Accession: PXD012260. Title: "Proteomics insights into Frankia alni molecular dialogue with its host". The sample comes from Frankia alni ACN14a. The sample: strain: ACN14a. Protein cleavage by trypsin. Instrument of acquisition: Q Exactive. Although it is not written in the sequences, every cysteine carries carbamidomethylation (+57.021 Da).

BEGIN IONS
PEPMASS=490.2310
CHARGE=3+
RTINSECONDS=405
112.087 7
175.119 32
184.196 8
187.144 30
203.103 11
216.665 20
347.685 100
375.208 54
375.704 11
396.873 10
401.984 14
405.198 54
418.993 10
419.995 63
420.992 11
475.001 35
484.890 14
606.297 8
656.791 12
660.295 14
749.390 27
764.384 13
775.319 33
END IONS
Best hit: RATESDDAYRER (confidence 90%)
Mods: none; Formula: C58H93N21O24; Monoisotopic mass: 1467.6702 Da; Mass error: +0.6 ppm; Share of listed intensity explained: 44%; Bonds covered: 4 of 11; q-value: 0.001; Source protein: DNA 3'-5' helicase (FRAAL5342, Q0REX7); Residues: 764-775; Neutral mass: 1467.671 Da; Residues the ladder does not order: A2-D6, A8-E11
Peak labels: y1 = 175.119, y5²⁺ = 347.685, y6²⁺ = 405.198, y11²⁺ = 656.791, b6 = 660.295, b7 = 775.319, y4-NH3 = 606.297, imm R-NH3 = 112.087